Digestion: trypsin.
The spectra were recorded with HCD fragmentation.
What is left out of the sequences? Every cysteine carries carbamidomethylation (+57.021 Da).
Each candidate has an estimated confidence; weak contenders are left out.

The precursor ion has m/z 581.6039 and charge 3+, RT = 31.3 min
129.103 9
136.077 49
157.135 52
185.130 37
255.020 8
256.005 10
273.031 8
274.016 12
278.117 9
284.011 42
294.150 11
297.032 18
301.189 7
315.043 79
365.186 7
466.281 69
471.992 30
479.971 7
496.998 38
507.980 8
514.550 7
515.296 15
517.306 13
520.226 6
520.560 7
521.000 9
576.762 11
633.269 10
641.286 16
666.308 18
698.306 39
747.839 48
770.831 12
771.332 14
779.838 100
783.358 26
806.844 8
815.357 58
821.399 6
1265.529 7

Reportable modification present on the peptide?
Yes, it is modified: oxidation on M13.

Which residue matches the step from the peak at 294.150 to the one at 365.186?
The separation is 71.036, consistent with alanine (A) at residue mass 71.037.

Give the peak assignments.
y2 294.150 | y3 365.186 | y9^2 576.762 | y10^2 641.286 | y11^2 698.306 | y12^2 779.838 | y12^3 520.226 | y13^2 815.357 | b2 185.130 | y1-18 129.103 | y3-64 301.189 | y11-64^2 666.308 | y12-64^2 747.839 | y12-18^2 770.831 | y12-17^2 771.332 | y13-64^2 783.358 | y13-17^2 806.844 | a2 157.135 | internal YN 278.117 | Imm-Y 136.077 | y12^3 iso1 520.560

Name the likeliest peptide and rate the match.
LAYNESEDRHYAM[+15.9949]K (firm)